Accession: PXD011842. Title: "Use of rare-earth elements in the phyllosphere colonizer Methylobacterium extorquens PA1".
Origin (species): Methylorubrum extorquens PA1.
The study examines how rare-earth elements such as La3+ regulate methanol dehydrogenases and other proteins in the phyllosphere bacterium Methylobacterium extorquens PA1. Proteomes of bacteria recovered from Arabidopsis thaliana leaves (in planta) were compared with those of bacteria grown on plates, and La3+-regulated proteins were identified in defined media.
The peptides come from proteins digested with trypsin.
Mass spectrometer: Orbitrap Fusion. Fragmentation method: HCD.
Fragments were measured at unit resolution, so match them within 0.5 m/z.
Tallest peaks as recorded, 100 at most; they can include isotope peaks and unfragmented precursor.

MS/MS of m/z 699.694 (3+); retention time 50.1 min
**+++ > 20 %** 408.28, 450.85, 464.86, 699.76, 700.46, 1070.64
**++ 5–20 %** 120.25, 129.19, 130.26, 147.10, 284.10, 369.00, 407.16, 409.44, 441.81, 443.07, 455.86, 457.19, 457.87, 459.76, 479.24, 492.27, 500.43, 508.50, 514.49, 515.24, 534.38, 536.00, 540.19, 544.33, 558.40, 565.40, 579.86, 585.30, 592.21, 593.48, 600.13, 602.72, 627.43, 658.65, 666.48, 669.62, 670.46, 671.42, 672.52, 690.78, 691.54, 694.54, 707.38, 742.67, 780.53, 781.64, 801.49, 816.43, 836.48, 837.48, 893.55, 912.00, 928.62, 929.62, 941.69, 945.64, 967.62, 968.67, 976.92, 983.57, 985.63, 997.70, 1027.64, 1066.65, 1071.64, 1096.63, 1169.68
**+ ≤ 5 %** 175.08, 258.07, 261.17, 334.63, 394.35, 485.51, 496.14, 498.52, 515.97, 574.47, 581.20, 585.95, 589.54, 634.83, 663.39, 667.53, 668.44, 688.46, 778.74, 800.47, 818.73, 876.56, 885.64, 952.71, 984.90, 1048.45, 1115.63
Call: KSISHDFLVSFEDGKPYK
Chance of being right: 0.99
Also possible: -
Chemical formula: C97H145N23O29 | Theoretical neutral mass: 2096.0579 Da | Explained intensity: 28% | Bond coverage: 11 of 17 | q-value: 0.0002 | Source protein: MucR family transcriptional regulator (BK022_13620, A0A1S1P548) | Measured neutral mass: 2096.060 Da | Residues whose order the peaks leave open: I3-F7, G14-K15, P16-Y17
Fragment assignments: 147.10 y(1) | 407.16 y(3) | 592.21 y(5) | 707.38 y(6) | 836.48 y(7) | 983.57 y(8) | 492.27 y(8)++ | 1070.64 y(9) | 536.00 y(9)++ | 1169.68 y(10) | 585.30 y(10)++ | 941.69 y(16)++ | 984.90 y(17)++ | 408.28 b(7)++ | 928.62 b(8) | 464.86 b(8)++ | 1027.64 b(9) | 514.49 b(9)++ | 129.19 y(1)-H2O | 120.25 imm(F) | 837.48 y(7) isotope | 929.62 b(8) isotope | 1071.64 y(9) isotope